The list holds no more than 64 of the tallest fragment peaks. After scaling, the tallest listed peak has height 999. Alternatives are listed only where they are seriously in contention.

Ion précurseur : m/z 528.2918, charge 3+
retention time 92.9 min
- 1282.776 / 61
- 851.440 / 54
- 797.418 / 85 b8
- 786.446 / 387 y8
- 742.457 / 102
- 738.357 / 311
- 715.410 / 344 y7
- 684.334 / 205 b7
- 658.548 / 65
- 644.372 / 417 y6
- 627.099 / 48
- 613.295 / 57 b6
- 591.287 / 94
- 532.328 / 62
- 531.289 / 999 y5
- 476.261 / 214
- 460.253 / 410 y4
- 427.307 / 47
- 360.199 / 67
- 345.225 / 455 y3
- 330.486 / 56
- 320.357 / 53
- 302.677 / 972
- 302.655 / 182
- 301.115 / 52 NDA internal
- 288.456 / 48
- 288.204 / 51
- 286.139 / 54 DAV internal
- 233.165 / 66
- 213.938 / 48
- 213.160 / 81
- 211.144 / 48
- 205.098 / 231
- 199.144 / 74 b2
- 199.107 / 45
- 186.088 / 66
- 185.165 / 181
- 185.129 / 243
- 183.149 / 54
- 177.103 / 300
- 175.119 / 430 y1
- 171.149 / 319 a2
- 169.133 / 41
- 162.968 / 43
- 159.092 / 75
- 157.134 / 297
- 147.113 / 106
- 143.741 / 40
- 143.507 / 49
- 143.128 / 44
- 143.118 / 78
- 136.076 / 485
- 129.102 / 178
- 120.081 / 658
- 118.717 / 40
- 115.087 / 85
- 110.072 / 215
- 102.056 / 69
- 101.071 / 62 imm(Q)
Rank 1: VVGQNDAIAAIADAVR
Estimated confidence: very strong, 99%
Chemical formula: C67H115N21O23
Theoretical neutral mass: 1581.8475 Da
Mass error: +3.8 ppm
Observed mass: 1581.854 Da

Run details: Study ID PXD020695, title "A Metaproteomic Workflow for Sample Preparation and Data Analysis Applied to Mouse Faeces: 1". Methodological study of metaproteomics on mouse faeces, assessing sample preparation (with or without low speed centrifugation to remove debris) and data analysis strategies such as metagenome-derived versus single-organism databases and one- versus two-step searches. Metaproteome results are compared with metagenome taxonomy and function. Recorded for this sample: organism: mouse gut metagenome; material: faeces. Proteolysis: trypsin. Precursors were fragmented using HCD; instrument: Q Exactive HF.